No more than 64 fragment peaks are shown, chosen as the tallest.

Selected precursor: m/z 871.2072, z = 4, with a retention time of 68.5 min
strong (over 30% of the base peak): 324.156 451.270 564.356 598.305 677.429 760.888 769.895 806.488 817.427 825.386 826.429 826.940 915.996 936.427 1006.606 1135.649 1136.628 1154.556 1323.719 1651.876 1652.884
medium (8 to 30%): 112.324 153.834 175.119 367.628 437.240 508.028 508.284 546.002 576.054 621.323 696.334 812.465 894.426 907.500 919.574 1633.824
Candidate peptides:
- LKHLDC[+57.0215]NSNLLETIPPELAGMESLELLYLR, highly likely, 90%
Mods: carbamidomethylation on C6 | Elemental formula: C154H253N39O48S2 | Calculated mass: 3480.7997 Da | Precursor mass error: +0.0 ppm | Matched intensity: 64% | Cleavages seen: 11 of 29 | Protein match: Leucine-rich repeat-containing protein 40 (LRRC40, Q9H9A6) | Position in protein: 222-251 | Observed mass: 3480.800 Da
Interpreted peaks: y1 at 175.119; y3 at 451.270; PPELA internal at 508.284; y4 at 564.356; b10(2+) at 598.305; b13-H2O(2+) at 760.888; b13(2+) at 769.895; y6 at 806.488; b14-H2O(2+) at 817.427; b14(2+) at 826.429; y16(2+) at 915.996; y7 at 919.574; y8 at 1006.606; y9 at 1135.649; y11 at 1323.719; b14 at 1651.876; b14+i at 1652.884

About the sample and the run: This sample is of Homo sapiens origin. Experimental condition: strain: HAP1; material: cells; genotype: ADO knockout, transfected with JUNB-FLAG plasmid; health: chronic myelogenous leukemia derived cell line; treatment: non-targeting control siRNA; dose: 25 nM siRNA; medium: IMDM; extract: JUNB-FLAG immunoprecipitation (Flag-Trap), Arg-C digest. These are HCD spectra acquired on Orbitrap Eclipse.